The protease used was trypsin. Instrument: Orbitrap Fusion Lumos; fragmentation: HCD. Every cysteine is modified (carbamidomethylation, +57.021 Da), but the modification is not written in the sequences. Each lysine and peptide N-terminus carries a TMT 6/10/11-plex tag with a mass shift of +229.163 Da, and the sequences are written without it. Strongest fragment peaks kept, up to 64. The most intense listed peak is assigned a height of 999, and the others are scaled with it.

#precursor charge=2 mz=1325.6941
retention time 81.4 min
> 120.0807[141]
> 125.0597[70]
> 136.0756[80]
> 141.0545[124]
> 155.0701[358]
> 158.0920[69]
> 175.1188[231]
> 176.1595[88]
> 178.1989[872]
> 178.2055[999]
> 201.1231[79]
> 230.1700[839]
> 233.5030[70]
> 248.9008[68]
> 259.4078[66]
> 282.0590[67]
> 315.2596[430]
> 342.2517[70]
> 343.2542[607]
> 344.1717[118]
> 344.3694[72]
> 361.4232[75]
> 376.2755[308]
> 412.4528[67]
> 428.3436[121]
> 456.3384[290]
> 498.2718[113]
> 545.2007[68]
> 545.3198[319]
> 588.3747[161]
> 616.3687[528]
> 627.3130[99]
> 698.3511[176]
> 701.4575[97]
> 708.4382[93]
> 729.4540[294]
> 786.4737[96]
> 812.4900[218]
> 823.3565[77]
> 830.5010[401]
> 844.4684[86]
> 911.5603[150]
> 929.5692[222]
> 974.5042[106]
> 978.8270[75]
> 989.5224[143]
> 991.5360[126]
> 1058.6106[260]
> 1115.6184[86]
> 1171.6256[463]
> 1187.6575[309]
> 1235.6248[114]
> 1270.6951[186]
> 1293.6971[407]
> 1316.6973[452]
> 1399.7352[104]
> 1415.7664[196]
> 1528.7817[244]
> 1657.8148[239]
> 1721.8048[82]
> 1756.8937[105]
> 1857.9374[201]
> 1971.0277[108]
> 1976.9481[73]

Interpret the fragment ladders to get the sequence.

Neutral precursor mass: 2649.374 Da, from m/z 1325.6941 at charge 2+.

From a start of water plus a proton (19.018), the y ions read from the C-terminal end:
y1 175.1188: +156.1010 = R
y(n) 545.3198: +370.2010 = a gap (residues unknown)
y(n) 844.4684: +299.1486 = a gap (could be L/I + W, in either order)
y(n) 991.5360: +147.0676 = F
y(n) 1235.6248: +244.0888 = a gap (could be D + E, or M(+15.99) + P, in either order)
MH+ minus the last y ion: 1414.76 = a gap (residues unknown)

b ladder from the N-terminus, baseline proton = 1.007:
b1 343.2542: +342.2469 = L/I with the terminal +229.16
b2 456.3384: +113.0842 = L/I
b3 616.3687: +160.0303 = C(+57.02)
b4 729.4540: +113.0853 = L/I
b5 830.5010: +101.0470 = T
b6 929.5692: +99.0682 = V
b7 1058.6106: +129.0414 = E
b8 1187.6575: +129.0469 = E
b9 1316.6973: +129.0398 = E
b10 1415.7664: +99.0691 = V

Partial sequence: LLCLTVEEEV[244.0888]F[299.1486][370.2010]R. Each L may be isoleucine.

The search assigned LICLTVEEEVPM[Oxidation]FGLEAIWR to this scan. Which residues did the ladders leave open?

244.0888 = PM[Oxidation] (calculated 244.088)
299.1486 = GLE (calculated 299.148)
370.2010 = AIW (calculated 370.200)
Its calculated mass is 2649.375 Da, and the precursor gives 2649.374.

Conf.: 99%
Fragment ions: 230.1700 = tag ion | 343.2542 = b1 | 616.3687 = b3 | 1171.6256 = y10-CH4SO | 1316.6973 = b9 | 315.2596 = a1 | 1293.6971 = p-CH4SO²⁺ | 830.5010 = b5 | 545.3198 = y4 | 1187.6575 = b8 | 729.4540 = b4 | 456.3384 = b2 | 1058.6106 = b7 | 1528.7817 = y13-CH4SO | 1657.8148 = y14-CH4SO | 175.1188 = y1 | 929.5692 = b6 | 812.4900 = b5-H2O | 1857.9374 = y16-CH4SO | 1415.7664 = b10 | 1270.6951 = y11-CH4SO | 588.3747 = a3 | 911.5603 = b6-H2O | 120.0807 = imm. F | 991.5360 = y8 | 428.3436 = a2 | 344.1717 = y2-NH3 | 1235.6248 = y10 | 1971.0277 = y17-CH4SO | 974.5042 = y8-NH3 | 1756.8937 = y15-CH4SO | 1399.7352 = y12-CH4SO | 701.4575 = a4 | 844.4684 = y7 | 201.1231 = internal TV | 158.0920 = y1-NH3